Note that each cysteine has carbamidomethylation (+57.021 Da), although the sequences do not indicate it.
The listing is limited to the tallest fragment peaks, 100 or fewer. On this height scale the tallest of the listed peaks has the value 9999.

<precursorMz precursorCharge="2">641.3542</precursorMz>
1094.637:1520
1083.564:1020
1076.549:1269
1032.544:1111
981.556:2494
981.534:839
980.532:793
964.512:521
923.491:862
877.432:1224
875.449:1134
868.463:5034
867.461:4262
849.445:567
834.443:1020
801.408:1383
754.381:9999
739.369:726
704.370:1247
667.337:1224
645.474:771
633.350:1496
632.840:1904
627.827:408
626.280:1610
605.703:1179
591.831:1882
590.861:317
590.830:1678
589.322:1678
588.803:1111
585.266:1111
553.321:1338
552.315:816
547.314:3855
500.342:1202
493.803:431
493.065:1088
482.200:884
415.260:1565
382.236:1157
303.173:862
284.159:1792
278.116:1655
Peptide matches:
#1 TSLILSDYNKK: 0.99
Modifications: none; Elemental formula: C57H96N14O19; Precursor mass error: -2.9 ppm; Share of listed intensity explained: 46%; Bonds covered: 7 of 10; Protein match: TonB-dependent receptor, plug (Fjoh_3179, A5FF33); Location: 254-264; Species: Flavobacterium johnsoniae; Residues whose order the peaks leave open: Y8-K11
Matched peaks: {"278.116": "int YN", "284.159": "b3-H2O", "415.260": "b4", "547.314": "y9^2+", "552.315": "y4", "590.830": "y10^2+", "632.840": "precursor-NH3^2+", "667.337": "y5", "754.381": "y6", "849.445": "y7-H2O", "867.461": "y7", "875.449": "b8-H2O", "980.532": "y8", "981.534": "y8 13C"}

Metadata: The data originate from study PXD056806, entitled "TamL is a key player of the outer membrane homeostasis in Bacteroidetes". Biological source: Flavobacterium johnsoniae. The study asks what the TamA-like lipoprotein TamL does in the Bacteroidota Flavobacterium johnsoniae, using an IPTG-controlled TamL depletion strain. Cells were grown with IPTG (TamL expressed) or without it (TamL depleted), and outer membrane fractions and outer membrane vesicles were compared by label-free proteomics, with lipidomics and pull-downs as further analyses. Sample conditions: medium: CYE medium. Proteolysis: trypsin. The mass spectrometer used for acquisition was timsTOF Pro.